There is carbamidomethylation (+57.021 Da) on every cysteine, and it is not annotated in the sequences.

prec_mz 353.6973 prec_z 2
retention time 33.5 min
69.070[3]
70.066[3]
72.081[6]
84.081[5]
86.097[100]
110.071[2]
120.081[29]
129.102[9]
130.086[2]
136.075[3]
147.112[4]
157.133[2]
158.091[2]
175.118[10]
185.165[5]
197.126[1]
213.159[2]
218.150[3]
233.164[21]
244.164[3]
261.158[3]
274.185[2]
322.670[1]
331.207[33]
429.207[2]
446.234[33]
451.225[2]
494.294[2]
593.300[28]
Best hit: LGFAGNK
Confidence: 70%
Other candidates: LFGAGNK - 5%; something unlisted - 25%
Labelled peaks, taking the likeliest candidate: y1 147.112 | y2 261.158 | y6 593.300 | b5 446.234 | y1-H2O 129.102 | y1-NH3 130.086 | Imm-K-NH3 84.081 | Imm-L/I 86.097 | Imm-F 120.081

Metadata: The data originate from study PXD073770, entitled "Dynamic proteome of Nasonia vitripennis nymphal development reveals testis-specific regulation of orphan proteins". The sample comes from Nasonia vitripennis. Digestion: trypsin. Acquired on Q Exactive HF.